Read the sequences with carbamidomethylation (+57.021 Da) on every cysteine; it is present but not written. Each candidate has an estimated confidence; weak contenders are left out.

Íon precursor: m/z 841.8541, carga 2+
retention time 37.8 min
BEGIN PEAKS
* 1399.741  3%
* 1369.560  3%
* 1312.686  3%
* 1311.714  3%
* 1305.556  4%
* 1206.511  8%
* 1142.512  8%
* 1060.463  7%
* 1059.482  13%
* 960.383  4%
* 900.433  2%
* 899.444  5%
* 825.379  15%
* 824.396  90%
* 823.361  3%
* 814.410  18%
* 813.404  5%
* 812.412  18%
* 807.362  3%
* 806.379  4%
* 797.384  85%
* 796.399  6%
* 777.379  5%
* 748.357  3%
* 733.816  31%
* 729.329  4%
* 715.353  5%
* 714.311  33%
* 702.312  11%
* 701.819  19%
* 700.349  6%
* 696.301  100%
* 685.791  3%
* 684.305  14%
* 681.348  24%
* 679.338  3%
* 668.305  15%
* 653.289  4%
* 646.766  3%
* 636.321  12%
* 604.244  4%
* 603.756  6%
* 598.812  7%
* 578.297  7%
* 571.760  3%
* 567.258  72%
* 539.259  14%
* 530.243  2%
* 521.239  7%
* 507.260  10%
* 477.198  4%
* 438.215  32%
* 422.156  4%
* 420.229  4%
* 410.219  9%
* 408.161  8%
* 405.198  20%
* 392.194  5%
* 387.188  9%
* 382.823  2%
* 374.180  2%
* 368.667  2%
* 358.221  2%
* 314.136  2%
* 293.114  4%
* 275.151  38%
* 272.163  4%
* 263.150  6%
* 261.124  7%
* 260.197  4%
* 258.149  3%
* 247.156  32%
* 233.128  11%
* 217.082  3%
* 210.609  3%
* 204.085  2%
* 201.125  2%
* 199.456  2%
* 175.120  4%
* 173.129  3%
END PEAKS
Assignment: TDPYM[+15.9949]CSPHASCIK
P(correct): 90%
Molecular formula: C69H107N19O24S3 | Calculated mass: 1681.6898 Da | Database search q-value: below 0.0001 | Protein's organism: Bombyx mori | Neutral mass: 1681.694 Da | Order taken from the database: T1-D2, I13-K14
Interpreted peaks:
mz,ion
733.82,y12^2
701.82,y12-CH4SO^2
812.41,y7
1059.48,y9
507.26,y4
1206.51,y10
1142.51,y10-CH4SO
578.30,y5
521.24,y9-H2O^2
603.76,y10^2
899.44,y8
715.35,y6
260.20,y2
420.23,y3
477.20,b4
217.08,b2
571.76,y10-CH4SO^2
1369.56,y11
530.24,y9^2
314.14,b3

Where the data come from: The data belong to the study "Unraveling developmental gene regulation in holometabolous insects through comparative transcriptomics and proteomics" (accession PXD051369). Sample: Bombyx mori. Conditions of this sample: material: whole animal; time: pupa, day 3 post-pupation; stage: pupa. Enzyme: trypsin. Instrument: Orbitrap Exploris 480, HCD.